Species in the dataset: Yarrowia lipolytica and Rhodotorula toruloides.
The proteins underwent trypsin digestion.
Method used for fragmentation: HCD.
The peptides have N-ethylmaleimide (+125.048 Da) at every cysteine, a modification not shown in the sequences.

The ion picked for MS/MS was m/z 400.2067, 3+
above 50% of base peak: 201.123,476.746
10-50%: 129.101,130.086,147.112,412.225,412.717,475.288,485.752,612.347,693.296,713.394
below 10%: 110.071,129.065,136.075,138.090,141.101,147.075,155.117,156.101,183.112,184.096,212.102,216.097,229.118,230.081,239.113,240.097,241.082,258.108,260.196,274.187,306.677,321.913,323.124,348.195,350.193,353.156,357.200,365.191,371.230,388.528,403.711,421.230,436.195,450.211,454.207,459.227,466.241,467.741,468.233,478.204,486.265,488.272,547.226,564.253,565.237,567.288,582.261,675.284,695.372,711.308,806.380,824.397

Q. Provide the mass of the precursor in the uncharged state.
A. 1197.598 Da, from (m/z − 1.00728) × 3.

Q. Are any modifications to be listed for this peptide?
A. No, there is none to report.

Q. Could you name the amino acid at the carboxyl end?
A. K, that is, lysine.

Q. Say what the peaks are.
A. 147.112 = y1, 260.196 = y2, 475.288 = y4, 612.347 = y5, 306.677 = y5^2, 713.394 = y6, 357.200 = y6^2, 421.230 = y7^2, 485.752 = y8^2, 229.118 = b2, 129.101 = y1-H2O, 130.086 = y1-NH3, 371.230 = y3-NH3, 348.195 = y6-H2O^2, 412.225 = y7-H2O^2, 412.717 = y7-NH3^2, 476.746 = y8-H2O^2, 201.123 = a2, 216.097 = internal SQ, 239.113 = internal TH, 240.097 = internal EQ-H2O, 258.108 = internal EQ, 353.156 = internal HSQ, 454.207 = internal QTHS, 466.241 = internal HSQI, 110.071 = imm(H)

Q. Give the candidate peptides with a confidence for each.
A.
1. DLEQTHSQIK, probability 99%

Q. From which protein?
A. RHTO0S24e01178g1_1 (RHTO0S_24e01178g, A0A061BML1, Rhodotorula toruloides), residues 348 to 357; it is shared, with other genes numbering 1.

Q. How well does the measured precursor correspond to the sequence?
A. With a calculated m/z of 400.2069, the error comes to -0.6 ppm.

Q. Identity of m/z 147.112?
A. That peak, m/z 147.112, is y1: the last residue (K), charge 1+.

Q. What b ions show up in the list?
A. b2.